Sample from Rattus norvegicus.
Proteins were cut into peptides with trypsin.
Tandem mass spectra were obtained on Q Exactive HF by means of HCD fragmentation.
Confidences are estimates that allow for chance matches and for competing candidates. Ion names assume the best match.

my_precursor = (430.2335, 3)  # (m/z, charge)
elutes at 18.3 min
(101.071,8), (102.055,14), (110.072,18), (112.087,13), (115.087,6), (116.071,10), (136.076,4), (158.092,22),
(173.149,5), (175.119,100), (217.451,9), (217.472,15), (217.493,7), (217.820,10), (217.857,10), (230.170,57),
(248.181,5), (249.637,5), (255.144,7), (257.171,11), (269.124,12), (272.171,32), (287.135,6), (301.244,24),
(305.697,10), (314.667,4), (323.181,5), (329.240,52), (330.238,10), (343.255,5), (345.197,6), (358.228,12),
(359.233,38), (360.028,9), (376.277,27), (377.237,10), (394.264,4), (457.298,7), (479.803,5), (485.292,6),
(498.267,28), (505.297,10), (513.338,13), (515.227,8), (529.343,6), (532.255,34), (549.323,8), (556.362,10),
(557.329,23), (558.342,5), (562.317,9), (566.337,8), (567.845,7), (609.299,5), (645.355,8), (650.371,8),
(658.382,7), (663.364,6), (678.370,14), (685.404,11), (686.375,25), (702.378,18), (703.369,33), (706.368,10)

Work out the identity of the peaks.
y1 +R at 175.119, y2 +P at 272.171, y4 +PE at 498.267, y4++ at 249.637, b1 +[+229.1629]-F at 377.237, b2 +Q at 505.297, b3 +G at 562.317, b4 +T at 663.364, y1-NH3 at 158.092, y2-NH3 at 255.144, y5-NH3 at 609.299, b4-H2O at 645.355, int(QGT-H2O) at 269.124, int(QGT) at 287.135, immonium Q at 101.071, immonium E at 102.055, immonium R-NH3 at 112.087, cleaved tag at 230.170

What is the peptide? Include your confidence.
* [+229.1629]-FQGTQPEPR (confidence 99%)

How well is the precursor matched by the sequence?
The calculated m/z comes out at 430.2331, for an error of +1.0 ppm.